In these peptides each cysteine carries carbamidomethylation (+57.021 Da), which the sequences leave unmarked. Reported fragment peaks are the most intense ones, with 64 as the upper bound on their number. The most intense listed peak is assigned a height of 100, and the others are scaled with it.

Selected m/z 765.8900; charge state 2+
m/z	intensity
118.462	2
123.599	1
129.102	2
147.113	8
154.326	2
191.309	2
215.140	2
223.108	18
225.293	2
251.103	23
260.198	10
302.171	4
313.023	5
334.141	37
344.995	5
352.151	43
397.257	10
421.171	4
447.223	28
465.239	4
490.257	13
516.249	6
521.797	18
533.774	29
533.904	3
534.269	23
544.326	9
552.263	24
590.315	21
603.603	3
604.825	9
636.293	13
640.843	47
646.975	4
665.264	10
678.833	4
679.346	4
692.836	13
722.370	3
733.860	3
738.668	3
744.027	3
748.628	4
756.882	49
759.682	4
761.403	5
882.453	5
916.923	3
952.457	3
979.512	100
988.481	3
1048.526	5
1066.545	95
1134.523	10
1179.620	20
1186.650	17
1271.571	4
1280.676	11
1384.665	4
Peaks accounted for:
| m/z | ion |
|---|---|
| 129.102 | y(1)-H2O |
| 147.113 | y(1) |
| 215.140 | internal-TI |
| 223.108 | a(2) |
| 251.103 | b(2) |
| 260.198 | y(2) |
| 302.171 | internal-TIS |
| 334.141 | b(3)-H2O |
| 352.151 | b(3) |
| 397.257 | y(3) |
| 447.223 | b(4)-H2O |
| 465.239 | b(4) |
| 490.257 | y(8)++ |
| 533.774 | y(9)++ |
| 544.326 | y(4) |
| 552.263 | b(5) |
| 590.315 | y(10)++ |
| 636.293 | b(11)++ |
| 640.843 | y(11)++ |
| 692.836 | b(12)++ |
| 722.370 | y(12)++ |
| 756.882 | parent-H2O++ |
| 882.453 | y(7) |
| 979.512 | y(8) |
| 1048.526 | y(9)-H2O |
| 1066.545 | y(9) |
| 1134.523 | b(10) |
| 1179.620 | y(10) |
| 1271.571 | b(11) |
| 1280.676 | y(11) |
| 1384.665 | b(12) |
Proposed sequence: SYTISPNSHFHIK
Probability: 99%
Mods: none; Formula: C70H103N19O20; Explained intensity: 81%; Backbone bonds with an ion: 10 of 12; Species: Homo sapiens; Order not shown by the fragments: N7-H9

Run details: The sample is from Homo sapiens. The peptides come from proteins digested with trypsin. The peptide ions were fragmented by HCD.